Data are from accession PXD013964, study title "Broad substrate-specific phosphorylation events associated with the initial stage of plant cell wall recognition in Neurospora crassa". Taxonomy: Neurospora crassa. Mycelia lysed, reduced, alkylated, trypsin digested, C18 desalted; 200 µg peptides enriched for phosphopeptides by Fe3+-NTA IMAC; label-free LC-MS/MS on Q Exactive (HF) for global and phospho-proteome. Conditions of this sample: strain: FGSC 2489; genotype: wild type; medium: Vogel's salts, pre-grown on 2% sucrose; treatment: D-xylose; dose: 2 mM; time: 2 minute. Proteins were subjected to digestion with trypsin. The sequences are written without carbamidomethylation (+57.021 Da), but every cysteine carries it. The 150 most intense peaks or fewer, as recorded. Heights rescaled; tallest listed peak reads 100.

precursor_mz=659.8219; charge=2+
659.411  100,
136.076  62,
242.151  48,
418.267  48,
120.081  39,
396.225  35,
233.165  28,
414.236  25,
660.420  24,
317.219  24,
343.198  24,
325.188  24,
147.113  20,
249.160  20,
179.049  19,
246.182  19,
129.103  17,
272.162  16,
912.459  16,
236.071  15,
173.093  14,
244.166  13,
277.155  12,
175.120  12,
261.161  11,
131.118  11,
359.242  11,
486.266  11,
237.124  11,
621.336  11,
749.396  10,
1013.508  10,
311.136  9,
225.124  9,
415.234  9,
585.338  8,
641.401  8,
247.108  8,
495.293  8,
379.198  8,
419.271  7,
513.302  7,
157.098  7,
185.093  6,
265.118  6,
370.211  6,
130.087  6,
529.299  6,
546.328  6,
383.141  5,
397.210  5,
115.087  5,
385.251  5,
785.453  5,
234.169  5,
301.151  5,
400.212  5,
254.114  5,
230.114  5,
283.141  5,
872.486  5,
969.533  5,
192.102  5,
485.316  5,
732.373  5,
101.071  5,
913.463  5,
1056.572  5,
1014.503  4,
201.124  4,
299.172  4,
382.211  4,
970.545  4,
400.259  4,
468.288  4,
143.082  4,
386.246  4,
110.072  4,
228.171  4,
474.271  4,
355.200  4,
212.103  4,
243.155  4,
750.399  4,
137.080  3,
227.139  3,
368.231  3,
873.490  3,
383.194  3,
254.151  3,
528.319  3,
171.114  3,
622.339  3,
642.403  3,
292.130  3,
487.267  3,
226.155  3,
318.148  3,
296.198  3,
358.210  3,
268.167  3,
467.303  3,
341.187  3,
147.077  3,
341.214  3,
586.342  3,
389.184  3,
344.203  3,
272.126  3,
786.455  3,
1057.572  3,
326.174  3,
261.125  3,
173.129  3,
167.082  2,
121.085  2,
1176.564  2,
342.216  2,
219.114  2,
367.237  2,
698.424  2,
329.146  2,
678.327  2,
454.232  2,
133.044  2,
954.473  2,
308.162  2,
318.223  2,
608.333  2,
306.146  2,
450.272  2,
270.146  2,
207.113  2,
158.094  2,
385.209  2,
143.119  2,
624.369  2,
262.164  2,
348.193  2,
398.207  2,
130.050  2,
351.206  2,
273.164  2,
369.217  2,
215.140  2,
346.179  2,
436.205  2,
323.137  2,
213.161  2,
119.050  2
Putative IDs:
  AAYTYQFDALR, probability 0.99
Molecular formula: C61H87N15O18; Theoretical neutral mass: 1317.6354 Da; Precursor error: -4.6 ppm; Bond coverage: 8 of 10; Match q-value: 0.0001; From protein: Sphingolipid long chain base-responsive protein LSP1 (NCU07495, Q7SG47); Position in protein: 201-211; Species: Neurospora crassa; Order taken from the database: A9-L10
Peak annotations:
| m/z | ion |
|---|---|
| 101.071 | Imm-Q |
| 115.087 | a2+ |
| 120.081 | Imm-F |
| 121.085 | Imm-F M+1 |
| 136.076 | Imm-Y |
| 137.080 | Imm-Y M+1 |
| 143.082 | b2+ |
| 158.094 | y1-NH3+ |
| 175.120 | y1+ |
| 306.146 | b3+ |
| 359.242 | y3+ |
| 389.184 | b4-H2O+ |
| 474.271 | y4+ |
| 621.336 | y5+ |
| 622.339 | y5+ M+1 |
| 732.373 | y6-NH3+ |
| 749.396 | y6+ |
| 750.399 | y6+ M+1 |
| 912.459 | y7+ |
| 913.463 | y7+ M+1 |
| 1013.508 | y8+ |
| 1014.503 | y8+ M+1 |
| 1176.564 | y9+ |